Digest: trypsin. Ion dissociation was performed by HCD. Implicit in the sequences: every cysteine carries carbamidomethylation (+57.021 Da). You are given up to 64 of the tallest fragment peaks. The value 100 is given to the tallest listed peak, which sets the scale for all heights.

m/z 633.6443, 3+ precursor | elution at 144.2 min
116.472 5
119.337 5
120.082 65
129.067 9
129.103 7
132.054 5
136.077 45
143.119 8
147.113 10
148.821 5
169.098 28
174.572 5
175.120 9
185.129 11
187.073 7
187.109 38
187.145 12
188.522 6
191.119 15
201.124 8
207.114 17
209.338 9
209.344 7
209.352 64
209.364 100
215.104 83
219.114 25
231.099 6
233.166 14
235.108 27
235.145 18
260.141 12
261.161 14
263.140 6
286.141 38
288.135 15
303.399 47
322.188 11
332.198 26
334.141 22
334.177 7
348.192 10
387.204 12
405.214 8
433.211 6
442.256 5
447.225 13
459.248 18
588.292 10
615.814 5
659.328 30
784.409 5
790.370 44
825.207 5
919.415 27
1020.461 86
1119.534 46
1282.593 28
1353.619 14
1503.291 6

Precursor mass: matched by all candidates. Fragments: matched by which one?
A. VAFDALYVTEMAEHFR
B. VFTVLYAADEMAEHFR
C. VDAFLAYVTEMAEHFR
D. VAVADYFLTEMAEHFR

Candidate C, VDAFLAYVTEMAEHFR.

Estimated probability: 0.99
Marked peaks: 120.082 immonium F; 136.077 immonium Y; 175.120 y1; 185.129 internal LA; 187.073 internal DA; 187.109 a2; 191.119 internal AF-CO; 201.124 internal VT; 207.114 internal AY-CO; 215.104 b2; 219.114 internal AF; 231.099 internal TE; 233.166 internal FL-CO; 235.108 internal AY; 235.145 internal YV-CO; 261.161 internal FL; 263.140 internal YV; 286.141 b3; 322.188 y2; 332.198 internal AFL; 334.141 internal DAF; 334.177 internal AYV; 348.192 internal LAY; 405.214 a4; 433.211 b4; 447.225 internal DAFL; 459.248 y3; 588.292 y4; 659.328 y5; 790.370 y6; 919.415 y7; 1020.461 y8; 1119.534 y9; 1282.593 y10